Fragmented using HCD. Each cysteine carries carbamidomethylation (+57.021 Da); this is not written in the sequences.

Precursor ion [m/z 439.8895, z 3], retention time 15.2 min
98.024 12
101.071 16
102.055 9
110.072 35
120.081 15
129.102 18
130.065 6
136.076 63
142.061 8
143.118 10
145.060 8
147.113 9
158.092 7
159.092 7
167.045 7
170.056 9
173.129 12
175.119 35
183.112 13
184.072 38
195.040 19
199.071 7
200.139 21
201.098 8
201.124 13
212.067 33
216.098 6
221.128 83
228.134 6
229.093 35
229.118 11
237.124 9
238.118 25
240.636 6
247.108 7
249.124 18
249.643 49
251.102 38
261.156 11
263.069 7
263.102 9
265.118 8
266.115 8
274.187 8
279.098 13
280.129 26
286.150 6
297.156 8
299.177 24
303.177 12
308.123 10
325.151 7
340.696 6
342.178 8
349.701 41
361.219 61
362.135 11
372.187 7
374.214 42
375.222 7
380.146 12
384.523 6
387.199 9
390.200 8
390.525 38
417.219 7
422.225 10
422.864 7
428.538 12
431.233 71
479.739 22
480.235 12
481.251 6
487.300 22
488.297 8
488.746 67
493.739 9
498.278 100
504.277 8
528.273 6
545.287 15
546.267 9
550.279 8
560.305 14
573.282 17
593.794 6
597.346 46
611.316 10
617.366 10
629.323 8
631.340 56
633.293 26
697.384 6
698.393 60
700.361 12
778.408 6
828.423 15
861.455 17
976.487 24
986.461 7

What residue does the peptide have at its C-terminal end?
R = arginine.

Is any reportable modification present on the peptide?
None to report.

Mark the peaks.
110.07: imm H
136.08: imm Y
158.09: y1-NH3+
173.13: internal-TV-CO
175.12: y1+
183.11: internal-TV-H2O
200.14: internal-NI-CO
201.10: a2+
201.12: internal-TV
212.07: b2-NH3+
228.13: internal-NI
229.09: b2+
229.12: internal-ID
237.12: internal-YT-CO
240.64: y4-H2O++
247.11: internal-YT-H2O
249.64: y4++
251.10: internal-DY-CO
265.12: internal-YT
274.19: y2+
279.10: internal-DY
299.18: y5++
325.15: b3-NH3+
340.70: y6-H2O++
342.18: b3+
349.70: y6++
361.22: y3+
362.14: internal-DYT-H2O
380.15: internal-DYT
422.23: y7-H2O++
431.23: y7++
479.74: y8-H2O++
480.24: y8-NH3++
481.25: y4-NH3+
488.75: y8++
498.28: y4+
545.29: y9++
593.79: y10-NH3++
597.35: y5+
698.39: y6+
861.46: y7+
976.49: y8+

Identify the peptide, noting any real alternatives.
NNIDYTVHSVR - confident, 99%

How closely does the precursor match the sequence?
The mass error is -0.5 ppm, as the calculated m/z is 439.8897.

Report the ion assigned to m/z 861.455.
The peak at m/z 861.455 belongs to y7+, i.e. the last 7 residues (YTVHSVR), charge 1+.

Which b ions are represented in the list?
b2 and b3.

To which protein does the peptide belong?
Tripeptidyl-peptidase 2 (TPP2, P29144), residues 469 to 479.